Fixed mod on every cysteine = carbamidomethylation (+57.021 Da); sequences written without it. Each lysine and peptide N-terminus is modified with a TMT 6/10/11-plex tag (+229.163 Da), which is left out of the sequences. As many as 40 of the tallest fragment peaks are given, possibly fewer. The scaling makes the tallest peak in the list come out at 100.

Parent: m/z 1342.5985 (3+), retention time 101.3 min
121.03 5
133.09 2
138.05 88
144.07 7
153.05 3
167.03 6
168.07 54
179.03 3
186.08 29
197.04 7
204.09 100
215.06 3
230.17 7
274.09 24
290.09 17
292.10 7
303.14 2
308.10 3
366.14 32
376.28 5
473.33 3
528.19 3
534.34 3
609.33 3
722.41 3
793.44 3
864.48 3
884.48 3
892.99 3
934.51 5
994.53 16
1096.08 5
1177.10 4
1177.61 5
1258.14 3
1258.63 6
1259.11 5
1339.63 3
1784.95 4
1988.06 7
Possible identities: {"TFMLAASWNGTK plus an N-glycan near 2239 Da; its composition is open, taking the precursor as the M+2 isotope peak": "very likely, 90%"}
What each peak is:
  138.05 ox HexNAc fragment
  144.07 ox HexNAc fragment
  168.07 ox HexNAc-2H2O
  186.08 ox HexNAc-H2O
  204.09 ox HexNAc
  230.17 whole tag
  366.14 ox HexHexNAc
  376.28 y_1+
  528.19 ox Hex2HexNAc
  534.34 y_3+
  609.33 b_3+
  722.41 b_4+
  793.44 b_5+
  864.48 b_6+
  892.99 Y0++
  994.53 Y1++
  1096.08 Y2++
  1177.10 Y3++
  1258.14 Y4++
  1784.95 Y0+
  1988.06 Y1+

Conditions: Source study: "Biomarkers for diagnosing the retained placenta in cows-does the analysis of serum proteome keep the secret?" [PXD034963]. Species of origin: Bos taurus. Experimental condition: material: serum; time: 12-24 h after calving; mixed groups: retained placenta and physiologic puerperium samples plus pooled internal standard. Proteins were digested with trypsin. The measurements were made on Q Exactive.